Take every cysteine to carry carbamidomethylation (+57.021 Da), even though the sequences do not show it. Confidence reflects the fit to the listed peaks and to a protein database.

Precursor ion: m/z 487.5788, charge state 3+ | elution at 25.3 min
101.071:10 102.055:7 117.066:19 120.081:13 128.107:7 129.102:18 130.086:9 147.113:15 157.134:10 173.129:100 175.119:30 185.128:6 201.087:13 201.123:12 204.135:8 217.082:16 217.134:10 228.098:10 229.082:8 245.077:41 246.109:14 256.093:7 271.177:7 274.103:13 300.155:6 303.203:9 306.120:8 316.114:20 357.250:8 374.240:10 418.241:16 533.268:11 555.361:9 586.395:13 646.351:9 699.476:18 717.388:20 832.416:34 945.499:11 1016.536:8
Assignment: SLDEALDALDKDR [99%]
Calculated mass: 1459.7155 Da
Bonds covered: 9 of 12
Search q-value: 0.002
Protein match: Glutamine synthetase (glnA, A0A291ILR8)
Position in protein: 414-426
Neutral mass: 1459.715 Da
Termini: one end was not made by the enzyme
Fragment ions:
102.055,imm E
157.134,internal-AL-CO
173.129,a2
175.119,y1
185.128,internal-AL
201.087,internal-EA
201.123,b2
217.082,internal-DE-CO
245.077,internal-DE
300.155,internal-ALD
316.114,internal-DEA
418.241,y3
533.268,y4
646.351,y5
717.388,y6
832.416,y7
945.499,y8
1016.536,y9

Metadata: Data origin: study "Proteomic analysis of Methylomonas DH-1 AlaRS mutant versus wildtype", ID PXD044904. The origin of the sample is Methylomonas sp. Recorded for this sample: strain: DH-1; material: cells; medium: nitrate mineral salts medium with 20% methane. Proteins were digested with trypsin. Mass spectrometer Q Exactive Plus, fragmentation HCD.